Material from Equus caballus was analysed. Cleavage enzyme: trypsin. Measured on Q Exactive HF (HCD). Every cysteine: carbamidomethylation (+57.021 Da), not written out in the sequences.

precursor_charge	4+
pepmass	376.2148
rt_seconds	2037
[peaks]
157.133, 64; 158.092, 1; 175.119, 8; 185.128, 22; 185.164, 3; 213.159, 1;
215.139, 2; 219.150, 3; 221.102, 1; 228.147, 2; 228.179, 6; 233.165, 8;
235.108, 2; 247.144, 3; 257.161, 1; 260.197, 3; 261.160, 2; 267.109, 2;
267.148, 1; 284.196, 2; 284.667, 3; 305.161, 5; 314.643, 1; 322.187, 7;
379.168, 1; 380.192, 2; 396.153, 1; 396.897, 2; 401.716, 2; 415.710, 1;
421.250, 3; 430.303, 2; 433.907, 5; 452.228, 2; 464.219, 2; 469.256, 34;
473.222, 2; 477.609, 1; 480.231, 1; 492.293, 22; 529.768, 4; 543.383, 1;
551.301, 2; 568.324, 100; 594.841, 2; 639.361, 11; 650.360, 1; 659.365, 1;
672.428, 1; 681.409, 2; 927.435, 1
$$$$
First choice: AIEHELHELGLLK (0.99)
Intensity explained: 30%
Backbone bonds with an ion: 7 of 12
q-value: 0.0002
Taxon: Equus caballus
Order taken from the database: H4-H7, G10-L11, L12-K13
Assignments:
y2 260.197
y4 430.303
y5 543.383
y6 672.428
y10^2+ 594.841
y10^3+ 396.897
y11^2+ 659.365
y12^3+ 477.609
b2 185.128
b7^2+ 415.710
b8^2+ 480.231
y11-H2O^2+ 650.360
a2 157.133
int(LGL) 284.196
int(IEH) 380.192
int(EHE) 396.153